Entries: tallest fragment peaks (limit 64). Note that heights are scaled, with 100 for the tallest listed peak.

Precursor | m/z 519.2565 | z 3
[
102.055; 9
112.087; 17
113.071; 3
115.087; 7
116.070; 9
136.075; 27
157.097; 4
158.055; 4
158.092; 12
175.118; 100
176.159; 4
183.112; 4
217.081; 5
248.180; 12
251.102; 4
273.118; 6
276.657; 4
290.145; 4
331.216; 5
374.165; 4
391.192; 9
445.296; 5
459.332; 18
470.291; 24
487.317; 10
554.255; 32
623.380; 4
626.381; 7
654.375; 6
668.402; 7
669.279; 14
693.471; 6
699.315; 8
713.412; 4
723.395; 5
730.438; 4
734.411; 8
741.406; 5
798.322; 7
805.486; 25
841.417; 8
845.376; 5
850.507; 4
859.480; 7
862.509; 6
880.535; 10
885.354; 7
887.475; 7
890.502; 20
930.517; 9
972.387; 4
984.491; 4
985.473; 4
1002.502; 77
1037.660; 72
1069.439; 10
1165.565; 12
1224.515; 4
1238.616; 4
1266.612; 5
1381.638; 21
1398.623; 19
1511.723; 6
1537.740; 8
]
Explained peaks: y1 175.118, y2 290.145, y3 391.192, y4 554.255, y5 669.279, y6 798.322, y7 885.354, y8 972.387, y9 1069.439, b1 331.216, b2 487.317, b6 887.475, b7 1002.502, b8 1165.565, b9 1266.612, b10 1381.638, y1-NH3 158.092, y2-NH3 273.118, y3-NH3 374.165, b2-NH3 470.291, b4-NH3 654.375, b5-NH3 741.406, b7-H2O 984.491, b7-NH3 985.473, a6 859.480, a9 1238.616, internal SE 217.081, immonium E 102.055, immonium R-NH3 112.087, immonium Y 136.075
Best candidate: [TMT6plex]-TRPSSEDYTDR
Estimated confidence: confident, 99%
Calculated monoisotopic mass: 1554.7477 Da | Mass error: -0.0 ppm | Explained intensity: 59% | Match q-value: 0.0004 | Source protein: Tight junction protein ZO-1 (NEMVEDRAFT_v1g242549, A7S398) | Position in protein: 553-563 | Order taken from the database: none

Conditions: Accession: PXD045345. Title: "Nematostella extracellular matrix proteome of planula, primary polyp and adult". The sample is from Nematostella vectensis. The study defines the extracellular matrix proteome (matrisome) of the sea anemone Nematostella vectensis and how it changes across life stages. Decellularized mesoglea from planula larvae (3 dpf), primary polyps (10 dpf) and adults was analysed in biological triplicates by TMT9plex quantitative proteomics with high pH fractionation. Sample details: material: decellularized mesoglea (extracellular matrix). Proteins were subjected to digestion with trypsin. MS instrument: Q Exactive.